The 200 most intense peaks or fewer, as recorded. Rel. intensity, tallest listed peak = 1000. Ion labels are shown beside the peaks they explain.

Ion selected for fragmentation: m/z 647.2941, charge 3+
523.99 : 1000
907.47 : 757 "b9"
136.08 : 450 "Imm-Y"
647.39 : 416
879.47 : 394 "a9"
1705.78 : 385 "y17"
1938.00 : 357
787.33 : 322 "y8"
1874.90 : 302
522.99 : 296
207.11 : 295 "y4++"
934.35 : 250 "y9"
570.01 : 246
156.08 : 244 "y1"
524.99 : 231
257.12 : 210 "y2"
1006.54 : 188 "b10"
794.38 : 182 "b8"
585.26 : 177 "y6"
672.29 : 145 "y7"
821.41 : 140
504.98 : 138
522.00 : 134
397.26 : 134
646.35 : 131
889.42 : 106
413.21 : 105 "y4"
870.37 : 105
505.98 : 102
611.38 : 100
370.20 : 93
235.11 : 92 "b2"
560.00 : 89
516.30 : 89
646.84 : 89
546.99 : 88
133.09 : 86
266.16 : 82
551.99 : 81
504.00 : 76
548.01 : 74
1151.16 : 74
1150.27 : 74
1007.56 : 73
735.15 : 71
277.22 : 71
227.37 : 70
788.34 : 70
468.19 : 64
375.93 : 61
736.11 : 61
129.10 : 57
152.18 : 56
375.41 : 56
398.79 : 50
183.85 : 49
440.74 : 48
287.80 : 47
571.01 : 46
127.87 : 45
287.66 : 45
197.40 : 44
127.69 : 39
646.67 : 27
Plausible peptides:
#1 YASGRTTGIVM[Oxidation]DSGDGVTH - secure, 99%
Theoretical neutral mass: 1938.8742 Da
Mass error: -7.0 ppm
Intensity explained: 41%
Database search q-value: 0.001
Order not shown by the fragments: Y1-A2, S3-G8, G14-D15, G16-V17

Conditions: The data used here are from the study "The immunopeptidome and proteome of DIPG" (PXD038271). The analysed material came from Homo sapiens. Sample conditions: strain: SU-DIPG35; material: cultured cells; health: diffuse intrinsic pontine glioma; medium: tumor stem medium; extract: HLA-A2 peptide pull-down (BB7.2); method: Q Exactive Plus, nanoLC-MS/MS DDA. The peptides went into the measurement without being digested by a protease.